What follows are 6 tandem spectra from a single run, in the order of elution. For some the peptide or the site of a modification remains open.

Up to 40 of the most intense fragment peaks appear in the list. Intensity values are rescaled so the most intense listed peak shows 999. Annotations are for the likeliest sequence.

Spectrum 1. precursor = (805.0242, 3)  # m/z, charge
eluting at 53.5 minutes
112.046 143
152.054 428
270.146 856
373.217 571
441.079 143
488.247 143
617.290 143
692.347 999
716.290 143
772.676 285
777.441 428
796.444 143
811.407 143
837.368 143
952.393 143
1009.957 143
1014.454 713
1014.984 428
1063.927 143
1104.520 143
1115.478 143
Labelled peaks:
m/z 270.146: b(3)-18
m/z 373.217: y(3)
m/z 488.247: y(4)
m/z 617.290: y(5)
m/z 837.368: y(7)
m/z 952.393: y(8)
m/z 1014.454: y(17)-98^2
m/z 1115.478: y(9)
Match: SSISDDELRKS[Phospho]YDGYEDTPR
ID confidence: 45%
Alternative assignments: SSIS[Phospho]DDELRKSYDGYEDTPR 25%; S[Phospho]SISDDELRKSYDGYEDTPR 10%; SS[Phospho]ISDDELRKSYDGYEDTPR 5%
The site of the modification is ambiguous.

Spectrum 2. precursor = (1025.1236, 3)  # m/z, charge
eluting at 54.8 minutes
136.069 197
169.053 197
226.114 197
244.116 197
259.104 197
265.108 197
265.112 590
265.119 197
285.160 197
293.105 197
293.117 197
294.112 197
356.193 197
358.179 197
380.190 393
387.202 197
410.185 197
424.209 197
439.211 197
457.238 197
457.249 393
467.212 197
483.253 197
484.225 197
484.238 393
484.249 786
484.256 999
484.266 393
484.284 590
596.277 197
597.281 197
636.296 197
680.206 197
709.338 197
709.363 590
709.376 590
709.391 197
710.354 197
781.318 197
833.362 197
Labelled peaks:
m/z 285.160: b(3)
m/z 356.193: b(4)
m/z 387.202: y(3)
m/z 457.238: b(5)
m/z 484.249: y(4)
m/z 709.363: y(6)
Match: GQVATPAAGT[Phospho]PAVGGTPQPGSEEGS[Phospho]PQPPDR
ID confidence: 20%
Alternative assignments: GQVATPAAGTPAVGGTPQPGS[Phospho]EEGS[Phospho]PQPPDR 15%; GQVATPAAGTPAVGGT[Phospho]PQPGSEEGS[Phospho]PQPPDR 15%; something unlisted 50%
The site of the modification is ambiguous.

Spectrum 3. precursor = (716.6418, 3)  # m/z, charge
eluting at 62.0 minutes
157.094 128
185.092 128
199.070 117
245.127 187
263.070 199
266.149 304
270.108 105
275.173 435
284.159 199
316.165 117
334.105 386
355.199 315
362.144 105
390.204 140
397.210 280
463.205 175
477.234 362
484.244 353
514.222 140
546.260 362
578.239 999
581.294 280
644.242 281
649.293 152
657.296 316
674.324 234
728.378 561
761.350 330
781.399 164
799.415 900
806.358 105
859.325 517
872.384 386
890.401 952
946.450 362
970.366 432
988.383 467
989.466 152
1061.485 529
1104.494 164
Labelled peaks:
m/z 157.094: a(2)
m/z 185.092: b(2)
m/z 263.070: internal M[Oxidation]D
m/z 266.149: b(3)-18
m/z 275.173: y(3)
m/z 284.159: b(3)
m/z 316.165: internal PFA
m/z 355.199: b(4)
m/z 390.204: y(4)
m/z 397.210: internal PVAE
m/z 463.205: internal PFAM[Oxidation]
m/z 477.234: y(5)
m/z 484.244: b(5)
m/z 546.260: y(6)-98
m/z 581.294: b(6)
m/z 644.242: y(6)
m/z 674.324: y(7)-98
m/z 728.378: b(7)
m/z 761.350: y(8)-98
m/z 781.399: b(8)-18
m/z 799.415: b(8)
m/z 859.325: y(8)
m/z 890.401: y(9)-98
m/z 946.450: b(9)
m/z 970.366: y(9)-18
m/z 988.383: y(9)
m/z 989.466: y(10)-98
m/z 1061.485: b(10)
m/z 1104.494: y(11)-98
Match: SPVAEPFAM[Oxidation]DVESQS[Phospho]SDGAK
ID confidence: 95%
Alternative assignments: SPVAEPFAM[Oxidation]DVESQSS[Phospho]DGAK 5%
The site of the modification is ambiguous.
Formula: C86H135N22O38PS | Mass error: +12.5 ppm | Share of listed intensity explained: 77%

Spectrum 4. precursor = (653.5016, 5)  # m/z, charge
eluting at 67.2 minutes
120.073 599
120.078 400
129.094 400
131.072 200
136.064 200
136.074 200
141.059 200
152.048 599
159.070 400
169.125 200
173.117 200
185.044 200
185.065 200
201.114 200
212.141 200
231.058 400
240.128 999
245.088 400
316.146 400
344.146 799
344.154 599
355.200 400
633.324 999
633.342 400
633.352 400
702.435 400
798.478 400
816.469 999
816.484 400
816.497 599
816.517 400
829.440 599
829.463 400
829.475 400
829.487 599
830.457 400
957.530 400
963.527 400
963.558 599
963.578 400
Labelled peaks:
m/z 136.074: immonium Y
m/z 633.324: y(7)
m/z 829.440: y(9)
Match: GTVAAEKTEY[Phospho]EDEFM[Oxidation]PDPTVGAPVSAADAAK
ID confidence: 50%
Alternative assignments: something unlisted 50%

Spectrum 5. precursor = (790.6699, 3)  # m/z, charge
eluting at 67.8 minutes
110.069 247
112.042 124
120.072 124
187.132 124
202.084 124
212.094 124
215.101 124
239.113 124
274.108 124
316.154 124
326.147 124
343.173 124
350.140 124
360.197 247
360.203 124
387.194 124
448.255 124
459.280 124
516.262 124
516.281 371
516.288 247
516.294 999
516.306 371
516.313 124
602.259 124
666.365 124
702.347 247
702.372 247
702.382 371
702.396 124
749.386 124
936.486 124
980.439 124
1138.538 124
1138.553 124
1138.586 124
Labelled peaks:
m/z 110.069: immonium H
m/z 343.173: y(3)-17
m/z 350.140: internal SDF
m/z 360.197: y(3)
m/z 459.280: y(4)
m/z 516.288: y(5)
m/z 666.365: b(6)
m/z 702.372: y(6)
m/z 749.386: b(7)-18
m/z 936.486: y(8)
m/z 1138.538: y(10)
Match: LTGKHETS[Phospho]S[Phospho]MSDFSWGVANR
ID confidence: 25%
Alternative assignments: LTGKHET[Phospho]S[Phospho]SMSDFSWGVANR 20%; LTGKHET[Phospho]SS[Phospho]MSDFSWGVANR 15%; LT[Phospho]GKHETS[Phospho]SMSDFSWGVANR 5%; something unlisted 35%
The site of the modification is ambiguous.

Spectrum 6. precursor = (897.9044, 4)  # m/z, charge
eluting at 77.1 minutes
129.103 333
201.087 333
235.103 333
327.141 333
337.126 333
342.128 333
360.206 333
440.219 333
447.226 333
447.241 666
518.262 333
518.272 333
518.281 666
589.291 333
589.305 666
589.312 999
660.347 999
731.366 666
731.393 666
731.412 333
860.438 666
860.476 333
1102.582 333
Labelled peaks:
m/z 201.087: b(2)
m/z 360.206: y(3)
m/z 447.226: y(4)
m/z 518.272: y(5)
m/z 589.305: y(6)
m/z 660.347: y(7)
m/z 731.393: y(8)
m/z 860.438: y(9)
Match: EAPPT[Phospho]PERPLAALS[Phospho]YASSDDEEELEAAAASGQR
ID confidence: 25%
Alternative assignments: EAPPT[Phospho]PERPLAALSYAS[Phospho]SDDEEELEAAAASGQR 20%; EAPPT[Phospho]PERPLAALSYASS[Phospho]DDEEELEAAAASGQR 20%; EAPPT[Phospho]PERPLAALSY[Phospho]ASSDDEEELEAAAASGQR 10%; something unlisted 25%
The site of the modification is ambiguous.

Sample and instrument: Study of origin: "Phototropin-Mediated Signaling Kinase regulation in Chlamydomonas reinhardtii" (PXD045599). Source organism: Chlamydomonas reinhardtii. The digest was prepared with trypsin. The instrument used was TripleTOF 5600.